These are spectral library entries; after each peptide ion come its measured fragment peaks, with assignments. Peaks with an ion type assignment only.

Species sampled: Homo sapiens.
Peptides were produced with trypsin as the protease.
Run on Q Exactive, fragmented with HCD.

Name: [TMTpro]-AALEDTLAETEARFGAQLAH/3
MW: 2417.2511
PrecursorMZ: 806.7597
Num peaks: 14
101.071 80 Q immonium
102.055 60 E immonium
110.071 552 H immonium
156.077 999 y1
209.103 71 y2-H2O
227.114 242 y2
340.197 58 y3
376.251 35 b1
447.289 34 b2
560.373 42 b3
689.413 45 b4
804.441 74 b5
905.488 39 b6
1400.682 38 y13
How sure: 99%

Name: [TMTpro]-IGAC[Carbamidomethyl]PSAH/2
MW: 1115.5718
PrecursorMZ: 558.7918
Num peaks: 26
110.071 422 H immonium
156.076 999 y1
157.097 25 internal-PS-CO
167.081 59 internal-PS-H2O
185.092 25 internal-PS
209.103 39 y2-H2O
227.113 134 y2
238.118 23 internal-PSA-H2O
256.128 11 internal-PSA
305.214 40 whole tag
314.145 15 y3
390.302 31 a1
393.188 13 y4-H2O
411.198 101 y4
418.297 99 b1
475.319 29 b2
546.356 104 b3
571.228 11 y5
678.393 45 a4
699.287 12 y7
706.386 150 b4
872.459 19 b6-H2O
890.471 56 b6
933.513 22 a7
943.498 15 b7-H2O
961.510 75 b7
How sure: 99%

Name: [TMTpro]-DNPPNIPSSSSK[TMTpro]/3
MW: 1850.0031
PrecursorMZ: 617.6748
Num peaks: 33
147.076 39 internal-SS-CO
157.097 165 internal-PS-CO
167.081 88 internal-PS-H2O
175.071 33 internal-SS
184.107 33 internal-NP-CO
185.092 243 internal-PS
212.102 85 internal-NP
254.113 137 internal-PSS-H2O
272.124 78 internal-PSS
305.214 118 whole tag
309.155 312 internal-NPP
325.186 22 internal-PNI
359.155 24 internal-PSSS
420.241 352 b1
422.239 50 internal-PPNI
439.748 21 y6-H2O++
448.753 142 y6++
451.319 365 y1
506.288 42 a2
516.273 34 b2-H2O
517.257 43 b2-NH3
534.284 999 b2
538.351 313 y2
625.383 224 y3
631.337 99 b3
712.415 206 y4
799.446 196 y5
814.441 32 a5
842.431 534 b5
878.488 65 y6-H2O
896.500 616 y6
927.519 77 a6
955.516 331 b6
How sure: 99%

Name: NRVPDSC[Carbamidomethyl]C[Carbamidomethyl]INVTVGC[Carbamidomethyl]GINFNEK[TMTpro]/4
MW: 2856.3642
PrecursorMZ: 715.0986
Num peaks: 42
102.055 87 E immonium
120.081 999 F immonium
157.097 28 internal-VG
173.128 75 internal-VT-CO
186.123 73 internal-NV-CO
201.123 78 internal-VT
213.086 55 internal-PD
214.118 70 internal-NV
216.097 43 internal-NE-CO
218.059 79 internal-GC[Carbamidomethyl]
226.081 46 internal-NE-H2O
228.133 54 internal-IN
234.123 92 internal-NF-CO
244.092 66 internal-NE
254.124 27 b2-NH3
262.118 93 internal-NF
271.150 98 b2
275.080 103 internal-GC[Carbamidomethyl]G
300.118 29 internal-PDS
305.213 99 whole tag
331.143 32 internal-C[Carbamidomethyl]GI
342.223 29 a3
370.219 176 b3
388.164 59 internal-C[Carbamidomethyl]IN
451.319 578 y1
562.351 50 y2-H2O
580.363 231 y2
582.297 81 b5
608.761 23 b10++
609.262 28 b10++ iso1
651.319 32 b6-H2O
669.330 42 b6
677.375 67 y3-NH3
694.403 271 y3
824.442 34 y4-NH3
829.360 59 b7
841.471 63 y4
938.487 56 y5-NH3
955.517 82 y5
989.388 59 b8
1074.477 25 a9
1102.475 54 b9
How sure: 99%

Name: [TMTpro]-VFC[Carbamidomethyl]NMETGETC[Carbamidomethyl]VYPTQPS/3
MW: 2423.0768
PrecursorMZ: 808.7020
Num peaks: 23
101.071 123 Q immonium
102.055 200 E immonium
104.053 193 M immonium
106.050 70 y1
120.081 572 F immonium
136.075 151 Y immonium
203.102 999 y2
288.118 50 internal-ETG
305.214 288 whole tag
309.155 178 internal-PTQ-H2O
313.149 49 y3-H2O
327.166 200 internal-PTQ
361.154 33 internal-TC[Carbamidomethyl]V
376.287 62 a1
404.282 462 b1
490.229 64 internal-YPTQ
529.260 101 y5
551.351 67 b2
692.323 54 y6
711.380 61 b3
825.424 135 b4
956.463 39 b5
1085.503 72 b6
How sure: 99%